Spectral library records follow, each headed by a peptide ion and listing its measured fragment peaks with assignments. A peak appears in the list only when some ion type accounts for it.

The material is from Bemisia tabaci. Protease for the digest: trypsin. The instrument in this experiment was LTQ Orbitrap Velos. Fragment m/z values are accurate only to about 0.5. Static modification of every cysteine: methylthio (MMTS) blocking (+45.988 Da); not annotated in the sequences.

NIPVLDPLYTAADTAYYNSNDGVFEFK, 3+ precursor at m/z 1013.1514
570.3 (124) = y4;
726.3 (38) = y6;
862.4 (45) = b8;
955.4 (54) = y8;
998.6 (94) = b18^2;
1042.4 (113) = y9;
1126.5 (29) = b10;
1156.5 (134) = y10;
1193.6 (77) = y21^2;
1234.7 (336) = b23^2;
1251.1 (86) = y22^2;
1268.7 (65) = b12;
1298.5 (86) = y23-18^2;
1307.7 (59) = y23^2;
1319.4 (73) = y11;
1357.1 (31) = y24^2;
1372.7 (185) = b25^2;
1397.1 (187) = y25-17^2 or y25-18^2;
1405.7 (999) = y25^2;
1484.6 (37) = b14;
1718.7 (50) = b16;
1881.7 (77) = b17
Estimated confidence: 99%

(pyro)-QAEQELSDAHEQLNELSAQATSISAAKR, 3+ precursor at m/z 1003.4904
532.3 (247) = y5;
533.3 (69) = y5 M+1;
569.2 (464) = b5;
570.2 (121) = b5 M+1;
596.0 (163) = y12^2;
645.4 (139) = y6;
652.5 (98) = y13^2;
682.3 (220) = b6;
717.0 (86) = y14^2;
732.3 (433) = y7;
733.4 (132) = y7 M+1;
769.4 (95) = b7;
774.1 (132) = y15^2;
830.6 (127) = y16^2;
833.5 (717) = y8;
834.4 (273) = y8 M+1;
844.2 (64) = b15-18^2;
853.5 (683) = b15^2;
857.4 (69) = y24^3;
899.8 (92) = y25^3;
904.5 (563) = y9;
905.5 (290) = y9 M+1;
937.4 (89) = b9-18;
944.6 (109) = b17-18^2;
953.4 (107) = b17^2;
959.1 (294) = y18^2;
980.1 (73) = b18-18^2;
988.9 (66) = b18^2;
1027.7 (333) = y19^2;
1032.4 (414) = y10;
1033.4 (160) = y10 M+1;
1063.2 (465) = y20^2;
1079.5 (79) = b20-18^2;
1089.0 (370) = b20^2;
1092.3 (113) = b10;
1103.5 (260) = y11;
1104.5 (172) = y11 M+1;
1120.7 (373) = y21^2;
1164.2 (999) = y22^2;
1190.5 (495) = y12;
1191.5 (281) = y12 M+1;
1220.8 (460) = y23^2;
1285.3 (224) = y24^2;
1303.6 (115) = y13;
1304.6 (73) = y13 M+1;
1349.4 (234) = b12 or y25^2;
1462.4 (284) = b13;
1463.4 (208) = b13 M+1;
1576.5 (124) = b14;
1577.5 (121) = b14 M+1;
1818.6 (167) = b16;
1819.5 (167) = b16 M+1
Estimated confidence: 99%

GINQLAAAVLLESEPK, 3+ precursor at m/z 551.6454
171.1 (26) = b2;
244.2 (239) = y2;
352.0 (87) = y6^2;
420.0 (389) = b9^2;
460.4 (372) = y4;
476.5 (834) = b10^2;
493.4 (46) = y9^2;
526.2 (184) = b5;
527.2 (46) = b5 M+1;
532.9 (906) = b11^2;
571.2 (94) = y5-18;
589.3 (999) = y5;
590.3 (114) = y5 M+1;
597.4 (491) = b12^2 or b6;
620.8 (50) = y12^2;
631.9 (105) = b13-18^2;
641.0 (672) = b13^2;
668.4 (289) = b7;
669.4 (80) = b7 M+1;
684.3 (139) = y6-18;
685.4 (53) = y6-18 M+1;
696.3 (97) = b14-18^2;
702.4 (967) = y6;
703.3 (205) = y6 M+1;
705.6 (85) = b14^2;
721.4 (32) = b8-18;
739.4 (327) = b8;
740.5 (100) = b8 M+1;
742.0 (562) = y14^2;
797.5 (24) = y7-18;
815.4 (342) = y7;
816.5 (76) = y7 M+1;
838.5 (614) = b9;
839.4 (158) = b9 M+1;
914.4 (36) = y8;
1193.7 (27) = b12
Estimated confidence: 99%